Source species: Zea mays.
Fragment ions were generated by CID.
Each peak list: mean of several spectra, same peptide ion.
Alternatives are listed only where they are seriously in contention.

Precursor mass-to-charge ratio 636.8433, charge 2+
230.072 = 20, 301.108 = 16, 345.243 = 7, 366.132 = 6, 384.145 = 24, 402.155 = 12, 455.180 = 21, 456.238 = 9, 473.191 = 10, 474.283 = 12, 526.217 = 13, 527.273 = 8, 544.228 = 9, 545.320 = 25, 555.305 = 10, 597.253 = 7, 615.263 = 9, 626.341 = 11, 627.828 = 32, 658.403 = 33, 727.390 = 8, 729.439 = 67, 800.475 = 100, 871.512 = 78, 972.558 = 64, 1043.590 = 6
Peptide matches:
* DGGATAAALAEVVK, probability 99%
Elemental formula: C54H93N15O20
Intensity explained: 92%
Peak identities:
800.475	y8+
871.512	y9+
729.439	y7+
972.558	y10+
658.403	y6+
627.828	parent-H2O++
545.320	y5+
384.145	b5-H2O+
455.180	b6-H2O+
230.072	b3+
301.108	b4+
526.217	b7-H2O+
402.155	b5+
474.283	y4+
473.191	b6+
544.228	b7+
615.263	b8+
345.243	y3+
597.253	b8-H2O+
1043.590	y11+